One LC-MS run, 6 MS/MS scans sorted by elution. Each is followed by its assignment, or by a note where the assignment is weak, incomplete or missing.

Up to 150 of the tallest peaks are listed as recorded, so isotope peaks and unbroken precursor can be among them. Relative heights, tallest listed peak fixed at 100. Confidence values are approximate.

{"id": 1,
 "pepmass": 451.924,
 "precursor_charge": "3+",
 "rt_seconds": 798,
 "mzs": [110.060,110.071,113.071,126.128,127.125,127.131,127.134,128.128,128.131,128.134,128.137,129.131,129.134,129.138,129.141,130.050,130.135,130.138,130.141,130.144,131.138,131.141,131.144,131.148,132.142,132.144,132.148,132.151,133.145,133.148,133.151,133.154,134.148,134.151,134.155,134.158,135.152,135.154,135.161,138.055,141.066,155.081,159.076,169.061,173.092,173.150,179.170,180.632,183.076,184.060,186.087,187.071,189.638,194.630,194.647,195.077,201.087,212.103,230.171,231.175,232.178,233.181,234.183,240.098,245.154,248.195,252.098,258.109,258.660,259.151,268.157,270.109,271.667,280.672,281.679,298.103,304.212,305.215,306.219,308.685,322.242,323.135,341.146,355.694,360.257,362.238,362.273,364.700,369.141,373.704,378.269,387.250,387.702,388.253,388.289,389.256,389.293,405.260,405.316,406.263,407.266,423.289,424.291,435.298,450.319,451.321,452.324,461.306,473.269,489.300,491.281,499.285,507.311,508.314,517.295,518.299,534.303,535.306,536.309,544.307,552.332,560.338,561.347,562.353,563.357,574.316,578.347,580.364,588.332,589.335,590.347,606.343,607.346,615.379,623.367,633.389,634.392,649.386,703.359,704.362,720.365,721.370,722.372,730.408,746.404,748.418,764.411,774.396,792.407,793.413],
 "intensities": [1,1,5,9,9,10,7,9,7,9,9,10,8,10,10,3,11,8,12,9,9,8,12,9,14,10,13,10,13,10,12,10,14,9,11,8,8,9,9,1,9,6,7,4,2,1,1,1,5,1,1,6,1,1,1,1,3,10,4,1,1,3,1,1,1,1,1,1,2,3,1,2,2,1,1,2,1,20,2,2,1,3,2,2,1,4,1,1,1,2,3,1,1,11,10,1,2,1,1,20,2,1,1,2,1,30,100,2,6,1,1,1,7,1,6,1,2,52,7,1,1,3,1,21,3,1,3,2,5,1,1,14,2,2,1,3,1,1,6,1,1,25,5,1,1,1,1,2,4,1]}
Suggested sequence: [TMTpro]-TEADAE[Dehydrated]K[TMTpro]
Match confidence: fairly confident
Modified residues: a TMTpro tag on the N-terminus, dehydration on E6 and a TMTpro tag on K7
Calculated monoisotopic mass: 1352.7433 Da
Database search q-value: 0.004
Observed mass: 1352.750 Da
Order taken from the database: E6-K7
What each peak is: 562.353 is y2+, 281.679 is y2++, 633.389 is y3+, 748.418 is y4+, 406.263 is b1+, 535.306 is b2+, 606.343 is b3+, 721.370 is b4+, 792.407 is b5+, 615.379 is y3-H2O+, 308.685 is y3-NH3++, 730.408 is y4-H2O+, 517.295 is b2-H2O+, 588.332 is b3-H2O+, 703.359 is b4-H2O+, 774.396 is b5-H2O+, 378.269 is a1+, 507.311 is a2+, 578.347 is a3+, 764.411 is a5+, 155.081 is internal-AE[Dehydrated]-CO, 159.076 is internal-AD-CO, 173.092 is internal-EA-CO, 183.076 is internal-AE[Dehydrated], 187.071 is internal-AD, 201.087 is internal-EA, 258.109 is internal-ADA, 298.103 is internal-DAE[Dehydrated], 369.141 is internal-ADAE[Dehydrated], 305.215 is whole tag, 126.128 is reporter ion, 127.125 is reporter ion, 127.131 is reporter ion, 127.134 is reporter ion, 128.128 is reporter ion, 128.131 is reporter ion, 128.134 is reporter ion, 128.137 is reporter ion, 129.131 is reporter ion, 129.134 is reporter ion, 129.138 is reporter ion, 129.141 is reporter ion, 130.135 is reporter ion, 130.138 is reporter ion, 130.141 is reporter ion, 130.144 is reporter ion, 131.138 is reporter ion, 131.141 is reporter ion, 131.144 is reporter ion, 131.148 is reporter ion, 132.142 is reporter ion, 132.144 is reporter ion, 132.148 is reporter ion, 132.151 is reporter ion, 133.145 is reporter ion, 133.148 is reporter ion, 133.151 is reporter ion, 133.154 is reporter ion, 134.148 is reporter ion, 134.151 is reporter ion, 134.155 is reporter ion, 134.158 is reporter ion, 135.152 is reporter ion, 135.154 is reporter ion, 135.161 is reporter ion, 306.219 is whole tag iso1, 407.266 is b1+ iso1, 508.314 is a2+ iso1, 518.299 is b2-H2O+ iso1, 536.309 is b2+ iso1, 563.357 is y2+ iso1, 589.335 is b3-H2O+ iso1, 607.346 is b3+ iso1, 634.392 is y3+ iso1, 704.362 is b4-H2O+ iso1, 722.372 is b4+ iso1, 793.413 is b5+ iso1

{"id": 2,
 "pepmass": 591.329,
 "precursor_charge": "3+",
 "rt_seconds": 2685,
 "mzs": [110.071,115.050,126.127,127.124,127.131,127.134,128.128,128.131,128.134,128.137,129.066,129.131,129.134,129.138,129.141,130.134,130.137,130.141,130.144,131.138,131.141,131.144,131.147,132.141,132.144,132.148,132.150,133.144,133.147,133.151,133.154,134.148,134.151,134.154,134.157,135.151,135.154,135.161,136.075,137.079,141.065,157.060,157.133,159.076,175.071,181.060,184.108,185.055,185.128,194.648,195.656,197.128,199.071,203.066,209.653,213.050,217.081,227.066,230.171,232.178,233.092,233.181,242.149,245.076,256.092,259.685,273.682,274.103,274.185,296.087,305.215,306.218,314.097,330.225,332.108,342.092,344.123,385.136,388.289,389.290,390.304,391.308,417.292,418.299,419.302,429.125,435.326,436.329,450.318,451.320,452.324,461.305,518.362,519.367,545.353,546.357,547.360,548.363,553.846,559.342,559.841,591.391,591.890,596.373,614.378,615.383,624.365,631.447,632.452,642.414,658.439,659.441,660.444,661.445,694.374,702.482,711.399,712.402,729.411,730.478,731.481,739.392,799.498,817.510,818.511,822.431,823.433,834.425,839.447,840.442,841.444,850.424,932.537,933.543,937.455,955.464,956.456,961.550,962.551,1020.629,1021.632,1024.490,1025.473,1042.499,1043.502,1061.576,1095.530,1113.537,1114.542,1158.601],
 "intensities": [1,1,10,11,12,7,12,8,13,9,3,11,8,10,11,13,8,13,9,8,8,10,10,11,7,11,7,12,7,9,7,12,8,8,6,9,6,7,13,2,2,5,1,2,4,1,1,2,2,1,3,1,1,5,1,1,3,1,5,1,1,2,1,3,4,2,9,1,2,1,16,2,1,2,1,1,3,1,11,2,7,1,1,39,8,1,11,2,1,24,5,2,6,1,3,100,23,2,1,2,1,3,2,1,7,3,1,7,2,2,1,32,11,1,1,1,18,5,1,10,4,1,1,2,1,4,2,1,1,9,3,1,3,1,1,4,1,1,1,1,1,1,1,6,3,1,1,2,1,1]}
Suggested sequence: [TMTpro]-LQIASDEN[Ammonia-loss]YK[TMTpro]
Match confidence: leaning
Observed mass: 1770.965 Da
What each peak is: 451.320 is y1+, 614.378 is y2+, 711.399 is y3+, 840.442 is y4+, 955.464 is y5+, 1042.499 is y6+, 1113.537 is y7+, 418.299 is b1+, 546.357 is b2+, 659.441 is b3+, 730.478 is b4+, 817.510 is b5+, 932.537 is b6+, 1061.576 is b7+, 1158.601 is b8+, 596.373 is y2-H2O+, 694.374 is y3-NH3+, 822.431 is y4-H2O+, 937.455 is y5-H2O+, 1024.490 is y6-H2O+, 1025.473 is y6-NH3+, 1095.530 is y7-H2O+, 642.414 is b3-NH3+, 799.498 is b5-H2O+, 390.304 is a1+, 518.362 is a2+, 631.447 is a3+, 702.482 is a4+, 141.065 is internal-AS-H2O, 157.133 is internal-IA-CO, 159.076 is internal-AS, 175.071 is internal-SD-CO, 185.055 is internal-SD-H2O, 185.128 is internal-IA, 199.071 is internal-EN[Ammonia-loss]-CO, 203.066 is internal-SD, 217.081 is internal-DE-CO, 227.066 is internal-EN[Ammonia-loss], 242.149 is internal-QI, 245.076 is internal-DE, 256.092 is internal-ASD-H2O, 274.103 is internal-ASD, 314.097 is internal-SDE-H2O, 332.108 is internal-SDE, 342.092 is internal-DEN[Ammonia-loss], 429.125 is internal-SDEN[Ammonia-loss], 136.075 is imm Y, 305.215 is whole tag, 126.127 is reporter ion, 127.124 is reporter ion, 127.131 is reporter ion, 127.134 is reporter ion, 128.128 is reporter ion, 128.131 is reporter ion, 128.134 is reporter ion, 128.137 is reporter ion, 129.131 is reporter ion, 129.134 is reporter ion, 129.138 is reporter ion, 129.141 is reporter ion, 130.134 is reporter ion, 130.137 is reporter ion, 130.141 is reporter ion, 130.144 is reporter ion, 131.138 is reporter ion, 131.141 is reporter ion, 131.144 is reporter ion, 131.147 is reporter ion, 132.141 is reporter ion, 132.144 is reporter ion, 132.148 is reporter ion, 132.150 is reporter ion, 133.144 is reporter ion, 133.147 is reporter ion, 133.151 is reporter ion, 133.154 is reporter ion, 134.148 is reporter ion, 134.151 is reporter ion, 134.154 is reporter ion, 134.157 is reporter ion, 135.151 is reporter ion, 135.154 is reporter ion, 135.161 is reporter ion, 137.079 is imm Y iso1, 306.218 is whole tag iso1, 391.308 is a1+ iso1, 419.302 is b1+ iso1, 452.324 is y1+ iso1, 519.367 is a2+ iso1, 547.360 is b2+ iso1, 548.363 is b2+ iso2, 615.383 is y2+ iso1, 632.452 is a3+ iso1, 660.444 is b3+ iso1, 661.445 is b3+ iso2, 712.402 is y3+ iso1, 731.481 is b4+ iso1, 818.511 is b5+ iso1, 823.433 is y4-H2O+ iso1, 841.444 is y4+ iso1, 933.543 is b6+ iso1, 1043.502 is y6+ iso1, 1114.542 is y7+ iso1

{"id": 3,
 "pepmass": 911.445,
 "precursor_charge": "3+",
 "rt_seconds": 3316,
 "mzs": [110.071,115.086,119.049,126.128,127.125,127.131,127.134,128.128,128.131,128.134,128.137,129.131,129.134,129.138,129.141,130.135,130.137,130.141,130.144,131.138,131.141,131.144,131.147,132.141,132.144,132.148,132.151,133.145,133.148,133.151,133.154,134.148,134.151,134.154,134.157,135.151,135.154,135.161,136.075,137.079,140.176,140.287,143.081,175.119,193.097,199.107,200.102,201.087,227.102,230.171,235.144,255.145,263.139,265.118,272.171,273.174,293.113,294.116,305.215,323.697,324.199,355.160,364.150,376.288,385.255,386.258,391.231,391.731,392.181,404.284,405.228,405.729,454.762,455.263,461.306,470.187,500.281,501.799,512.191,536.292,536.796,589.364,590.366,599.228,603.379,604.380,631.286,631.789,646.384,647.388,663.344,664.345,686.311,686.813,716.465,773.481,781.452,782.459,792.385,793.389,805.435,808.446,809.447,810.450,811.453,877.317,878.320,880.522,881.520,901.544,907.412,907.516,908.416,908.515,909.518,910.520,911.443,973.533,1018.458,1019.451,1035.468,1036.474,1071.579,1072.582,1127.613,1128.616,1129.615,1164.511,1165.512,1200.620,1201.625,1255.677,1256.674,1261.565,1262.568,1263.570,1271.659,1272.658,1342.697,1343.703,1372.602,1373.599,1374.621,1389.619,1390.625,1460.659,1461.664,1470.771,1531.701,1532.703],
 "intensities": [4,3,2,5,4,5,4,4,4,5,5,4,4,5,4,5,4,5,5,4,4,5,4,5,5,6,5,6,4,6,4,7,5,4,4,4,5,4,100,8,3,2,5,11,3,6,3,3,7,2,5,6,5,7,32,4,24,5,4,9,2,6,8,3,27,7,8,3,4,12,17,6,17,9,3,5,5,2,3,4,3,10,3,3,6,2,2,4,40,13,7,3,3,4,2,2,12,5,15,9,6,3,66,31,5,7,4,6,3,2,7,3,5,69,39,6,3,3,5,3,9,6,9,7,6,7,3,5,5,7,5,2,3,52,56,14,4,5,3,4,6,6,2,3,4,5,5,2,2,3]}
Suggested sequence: [TMTpro]-VGQGYVYEAAQPEQDEYDIPR with an M+1 precursor
Match confidence: confident
Modified residues: a TMTpro tag on the N-terminus
Calculated monoisotopic mass: 2730.3098 Da
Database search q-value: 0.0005
Observed mass: 2731.313 Da (M+1 peak)
Order taken from the database: none
What each peak is: 175.119 is y1+, 272.171 is y2+, 385.255 is y3+, 500.281 is y4+, 663.344 is y5+, 792.385 is y6+, 907.412 is y7+, 1035.468 is y8+, 1164.511 is y9+, 1261.565 is y10+, 631.286 is y10++, 1389.619 is y11+, 1460.659 is y12+, 1531.701 is y13+, 404.284 is b1+, 461.306 is b2+, 589.364 is b3+, 646.384 is b4+, 809.447 is b5+, 908.515 is b6+, 1071.579 is b7+, 1200.620 is b8+, 1271.659 is b9+, 1342.697 is b10+, 255.145 is y2-NH3+, 1018.458 is y8-NH3+, 1372.602 is y11-NH3+, 686.311 is y11-H2O++, 376.288 is a1+, 781.452 is a5+, 880.522 is a6+, 115.086 is internal-AA-CO, 143.081 is internal-AA, 199.107 is internal-PE-CO, 200.102 is internal-AQ, 201.087 is internal-EA, 227.102 is internal-PE, 235.144 is internal-YV-CO, 263.139 is internal-YV, 265.118 is internal-YE-CO, 293.113 is internal-YE, 355.160 is internal-QPE, 364.150 is internal-YEA, 392.181 is internal-VYE, 470.187 is internal-PEQD, 599.228 is internal-PEQDE, 136.075 is imm Y, 305.215 is whole tag, 126.128 is reporter ion, 127.125 is reporter ion, 127.131 is reporter ion, 127.134 is reporter ion, 128.128 is reporter ion, 128.131 is reporter ion, 128.134 is reporter ion, 128.137 is reporter ion, 129.131 is reporter ion, 129.134 is reporter ion, 129.138 is reporter ion, 129.141 is reporter ion, 130.135 is reporter ion, 130.137 is reporter ion, 130.141 is reporter ion, 130.144 is reporter ion, 131.138 is reporter ion, 131.141 is reporter ion, 131.144 is reporter ion, 131.147 is reporter ion, 132.141 is reporter ion, 132.144 is reporter ion, 132.148 is reporter ion, 132.151 is reporter ion, 133.145 is reporter ion, 133.148 is reporter ion, 133.151 is reporter ion, 133.154 is reporter ion, 134.148 is reporter ion, 134.151 is reporter ion, 134.154 is reporter ion, 134.157 is reporter ion, 135.151 is reporter ion, 135.154 is reporter ion, 135.161 is reporter ion, 137.079 is imm Y iso1, 273.174 is y2+ iso1, 294.116 is internal-YE iso1, 386.258 is y3+ iso1, 590.366 is b3+ iso1, 631.789 is y10++ iso1, 647.388 is b4+ iso1, 664.345 is y5+ iso1, 686.813 is y11-H2O++ iso1, 782.459 is a5+ iso1, 793.389 is y6+ iso1, 810.450 is b5+ iso1, 811.453 is b5+ iso2, 881.520 is a6+ iso1, 908.416 is y7+ iso1, 909.518 is b6+ iso1, 910.520 is b6+ iso2, 1036.474 is y8+ iso1, 1072.582 is b7+ iso1, 1165.512 is y9+ iso1, 1201.625 is b8+ iso1, 1262.568 is y10+ iso1, 1263.570 is y10+ iso2, 1272.658 is b9+ iso1, 1343.703 is b10+ iso1, 1373.599 is y11-NH3+ iso1, 1390.625 is y11+ iso1, 1461.664 is y12+ iso1, 1532.703 is y13+ iso1

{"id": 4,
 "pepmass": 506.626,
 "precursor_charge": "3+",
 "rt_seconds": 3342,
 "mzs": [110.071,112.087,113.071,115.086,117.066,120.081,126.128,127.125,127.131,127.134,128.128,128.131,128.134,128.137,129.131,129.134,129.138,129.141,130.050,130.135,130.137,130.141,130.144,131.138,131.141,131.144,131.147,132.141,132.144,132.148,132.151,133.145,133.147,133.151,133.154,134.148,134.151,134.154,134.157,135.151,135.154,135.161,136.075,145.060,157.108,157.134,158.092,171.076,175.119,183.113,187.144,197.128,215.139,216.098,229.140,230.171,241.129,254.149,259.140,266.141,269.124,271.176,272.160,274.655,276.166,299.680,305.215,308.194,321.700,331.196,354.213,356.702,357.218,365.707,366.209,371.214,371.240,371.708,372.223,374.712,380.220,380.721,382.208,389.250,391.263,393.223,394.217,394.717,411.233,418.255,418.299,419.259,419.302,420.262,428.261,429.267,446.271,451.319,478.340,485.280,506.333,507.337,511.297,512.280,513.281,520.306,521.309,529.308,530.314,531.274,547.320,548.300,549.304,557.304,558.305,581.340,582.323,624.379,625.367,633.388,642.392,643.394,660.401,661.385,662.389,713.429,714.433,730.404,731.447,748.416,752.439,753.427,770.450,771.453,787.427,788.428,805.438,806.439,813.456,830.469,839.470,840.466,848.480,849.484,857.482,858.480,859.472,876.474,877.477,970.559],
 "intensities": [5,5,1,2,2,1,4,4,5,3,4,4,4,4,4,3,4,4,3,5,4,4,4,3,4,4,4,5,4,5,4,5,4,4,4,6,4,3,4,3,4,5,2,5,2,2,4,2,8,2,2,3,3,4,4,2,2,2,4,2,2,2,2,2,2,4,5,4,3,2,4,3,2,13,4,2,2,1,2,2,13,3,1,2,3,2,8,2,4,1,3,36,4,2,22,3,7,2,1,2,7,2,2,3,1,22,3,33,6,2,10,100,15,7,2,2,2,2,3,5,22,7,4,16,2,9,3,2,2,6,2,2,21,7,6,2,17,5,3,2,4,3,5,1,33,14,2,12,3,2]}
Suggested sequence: no reliable match
Observed mass: 1516.856 Da

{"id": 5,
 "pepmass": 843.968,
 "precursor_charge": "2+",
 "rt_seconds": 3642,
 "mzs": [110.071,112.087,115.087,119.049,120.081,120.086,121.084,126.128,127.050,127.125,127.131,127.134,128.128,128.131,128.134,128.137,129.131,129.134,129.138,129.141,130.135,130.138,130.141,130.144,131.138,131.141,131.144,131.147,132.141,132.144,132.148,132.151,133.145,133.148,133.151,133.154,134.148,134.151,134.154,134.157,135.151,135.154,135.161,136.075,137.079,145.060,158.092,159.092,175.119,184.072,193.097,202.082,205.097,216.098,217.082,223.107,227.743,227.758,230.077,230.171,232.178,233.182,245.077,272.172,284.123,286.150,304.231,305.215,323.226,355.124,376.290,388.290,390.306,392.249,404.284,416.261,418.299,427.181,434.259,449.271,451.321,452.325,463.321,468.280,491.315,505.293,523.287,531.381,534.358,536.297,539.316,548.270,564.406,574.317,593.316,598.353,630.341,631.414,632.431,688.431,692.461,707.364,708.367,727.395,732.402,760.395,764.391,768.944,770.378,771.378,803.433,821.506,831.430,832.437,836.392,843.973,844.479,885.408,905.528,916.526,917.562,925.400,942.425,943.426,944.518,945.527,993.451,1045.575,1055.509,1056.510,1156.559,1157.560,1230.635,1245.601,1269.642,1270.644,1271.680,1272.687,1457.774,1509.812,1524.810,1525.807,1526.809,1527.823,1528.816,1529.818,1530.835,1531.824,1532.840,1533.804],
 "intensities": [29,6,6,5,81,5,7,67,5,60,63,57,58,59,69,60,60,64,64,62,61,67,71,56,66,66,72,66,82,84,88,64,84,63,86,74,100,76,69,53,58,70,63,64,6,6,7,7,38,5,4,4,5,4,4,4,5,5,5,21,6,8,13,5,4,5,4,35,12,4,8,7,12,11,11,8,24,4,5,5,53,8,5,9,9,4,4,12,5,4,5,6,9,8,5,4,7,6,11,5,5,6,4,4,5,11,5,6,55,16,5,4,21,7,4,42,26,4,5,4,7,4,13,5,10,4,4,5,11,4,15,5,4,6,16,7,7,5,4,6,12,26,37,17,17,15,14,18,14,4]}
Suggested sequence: [TMTpro]-LLTIGDAN[Ammonia-loss]GEIQR
Match confidence: leaning
Observed mass: 1685.921 Da
What each peak is: 175.119 is y1+, 416.261 is y3+, 770.378 is y7+, 885.408 is y8+, 942.425 is y9+, 1055.509 is y10+, 1156.559 is y11+, 1269.642 is y12+, 418.299 is b1+, 531.381 is b2+, 632.431 is b3+, 917.562 is b6+, 1271.680 is b10+, 158.092 is y1-NH3+, 286.150 is y2-NH3+, 925.400 is y9-NH3+, 390.306 is a1+, 843.973 is p++, 355.124 is internal-AN[Ammonia-loss]GE, 112.087 is imm R-NH3, 305.215 is whole tag, 126.128 is reporter ion, 127.125 is reporter ion, 127.131 is reporter ion, 127.134 is reporter ion, 128.128 is reporter ion, 128.131 is reporter ion, 128.134 is reporter ion, 128.137 is reporter ion, 129.131 is reporter ion, 129.134 is reporter ion, 129.138 is reporter ion, 129.141 is reporter ion, 130.135 is reporter ion, 130.138 is reporter ion, 130.141 is reporter ion, 130.144 is reporter ion, 131.138 is reporter ion, 131.141 is reporter ion, 131.144 is reporter ion, 131.147 is reporter ion, 132.141 is reporter ion, 132.144 is reporter ion, 132.148 is reporter ion, 132.151 is reporter ion, 133.145 is reporter ion, 133.148 is reporter ion, 133.151 is reporter ion, 133.154 is reporter ion, 134.148 is reporter ion, 134.151 is reporter ion, 134.154 is reporter ion, 134.157 is reporter ion, 135.151 is reporter ion, 135.154 is reporter ion, 135.161 is reporter ion, 771.378 is y7+ iso1, 844.479 is p++ iso1, 943.426 is y9+ iso1, 1056.510 is y10+ iso1, 1157.560 is y11+ iso1, 1270.644 is y12+ iso1, 1272.687 is b10+ iso1

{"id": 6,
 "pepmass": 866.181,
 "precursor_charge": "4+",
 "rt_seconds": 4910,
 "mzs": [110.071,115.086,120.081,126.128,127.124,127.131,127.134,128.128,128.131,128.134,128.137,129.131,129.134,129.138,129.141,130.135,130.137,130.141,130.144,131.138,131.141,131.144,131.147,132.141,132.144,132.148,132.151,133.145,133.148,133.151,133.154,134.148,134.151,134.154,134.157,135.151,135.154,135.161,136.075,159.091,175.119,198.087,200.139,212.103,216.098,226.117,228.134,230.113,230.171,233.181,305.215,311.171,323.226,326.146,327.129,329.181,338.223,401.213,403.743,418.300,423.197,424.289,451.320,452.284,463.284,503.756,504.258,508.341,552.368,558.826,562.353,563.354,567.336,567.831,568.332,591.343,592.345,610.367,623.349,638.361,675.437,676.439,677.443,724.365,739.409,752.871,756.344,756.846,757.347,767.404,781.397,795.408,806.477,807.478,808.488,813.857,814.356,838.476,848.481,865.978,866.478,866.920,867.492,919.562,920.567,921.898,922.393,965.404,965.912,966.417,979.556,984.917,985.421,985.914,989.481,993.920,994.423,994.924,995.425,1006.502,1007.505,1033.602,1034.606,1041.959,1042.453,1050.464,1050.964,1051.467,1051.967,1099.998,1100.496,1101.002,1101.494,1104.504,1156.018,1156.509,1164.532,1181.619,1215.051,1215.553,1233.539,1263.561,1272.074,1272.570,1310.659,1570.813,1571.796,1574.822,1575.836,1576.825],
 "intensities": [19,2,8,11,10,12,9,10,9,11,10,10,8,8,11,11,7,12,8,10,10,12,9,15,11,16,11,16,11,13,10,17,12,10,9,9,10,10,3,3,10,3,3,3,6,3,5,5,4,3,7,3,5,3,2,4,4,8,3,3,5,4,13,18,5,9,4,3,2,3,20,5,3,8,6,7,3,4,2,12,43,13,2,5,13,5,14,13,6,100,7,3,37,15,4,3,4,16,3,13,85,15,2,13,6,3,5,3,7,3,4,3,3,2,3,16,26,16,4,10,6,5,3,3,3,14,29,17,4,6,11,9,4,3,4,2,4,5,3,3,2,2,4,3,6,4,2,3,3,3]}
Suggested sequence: [TMTpro]-GTVLMLNTQVLGSSEDNFEDSSQFRPER with an M+1 precursor
Match confidence: fairly confident
Modified residues: a TMTpro tag on the N-terminus
Calculated monoisotopic mass: 3459.6901 Da
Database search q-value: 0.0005
Observed mass: 3460.695 Da (M+1 peak)
Order taken from the database: G1-T2, T8-Q9, S13-E15, N17-D20, S21-R25, P26-E27
What each peak is: 175.119 is y1+, 401.213 is y3+, 1006.502 is y8+, 503.756 is y8++, 756.344 is y12++, 813.857 is y13++, 965.404 is y16++, 993.920 is y17++, 1050.464 is y18++, 1099.998 is y19++, 463.284 is b2+, 562.353 is b3+, 675.437 is b4+, 806.477 is b5+, 919.562 is b6+, 1033.602 is b7+, 989.481 is y8-NH3+, 1104.504 is y9-NH3+, 1233.539 is y10-NH3+, 984.917 is y17-H2O++, 1041.959 is y18-NH3++, 311.171 is internal-LNT-H2O, 329.181 is internal-LNT, 120.081 is imm F, 305.215 is whole tag, 126.128 is reporter ion, 127.124 is reporter ion, 127.131 is reporter ion, 127.134 is reporter ion, 128.128 is reporter ion, 128.131 is reporter ion, 128.134 is reporter ion, 128.137 is reporter ion, 129.131 is reporter ion, 129.134 is reporter ion, 129.138 is reporter ion, 129.141 is reporter ion, 130.135 is reporter ion, 130.137 is reporter ion, 130.141 is reporter ion, 130.144 is reporter ion, 131.138 is reporter ion, 131.141 is reporter ion, 131.144 is reporter ion, 131.147 is reporter ion, 132.141 is reporter ion, 132.144 is reporter ion, 132.148 is reporter ion, 132.151 is reporter ion, 133.145 is reporter ion, 133.148 is reporter ion, 133.151 is reporter ion, 133.154 is reporter ion, 134.148 is reporter ion, 134.151 is reporter ion, 134.154 is reporter ion, 134.157 is reporter ion, 135.151 is reporter ion, 135.154 is reporter ion, 135.161 is reporter ion, 504.258 is y8++ iso1, 563.354 is b3+ iso1, 676.439 is b4+ iso1, 677.443 is b4+ iso2, 756.846 is y12++ iso1, 757.347 is y12++ iso2, 807.478 is b5+ iso1, 808.488 is b5+ iso2, 814.356 is y13++ iso1, 920.567 is b6+ iso1, 965.912 is y16++ iso1, 966.417 is y16++ iso2, 985.421 is y17-H2O++ iso1, 994.423 is y17++ iso1, 994.924 is y17++ iso2, 995.425 is y17++ iso3, 1007.505 is y8+ iso1, 1034.606 is b7+ iso1, 1042.453 is y18-NH3++ iso1, 1050.964 is y18++ iso1, 1051.467 is y18++ iso2, 1051.967 is y18++ iso3, 1100.496 is y19++ iso1, 1101.002 is y19++ iso2, 1101.494 is y19++ iso3

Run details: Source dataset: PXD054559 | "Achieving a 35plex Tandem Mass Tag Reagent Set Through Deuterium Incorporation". The sample under study is from Homo sapiens. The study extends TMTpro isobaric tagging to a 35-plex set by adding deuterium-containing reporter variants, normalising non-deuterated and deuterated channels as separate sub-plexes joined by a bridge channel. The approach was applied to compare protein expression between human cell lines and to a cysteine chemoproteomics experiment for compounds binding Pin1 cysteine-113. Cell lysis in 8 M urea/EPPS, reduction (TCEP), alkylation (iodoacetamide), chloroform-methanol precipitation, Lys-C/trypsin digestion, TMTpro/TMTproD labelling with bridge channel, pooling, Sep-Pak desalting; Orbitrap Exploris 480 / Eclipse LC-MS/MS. Conditions of this sample: material: cells. The proteins had been digested by trypsin. Fragmentation = HCD.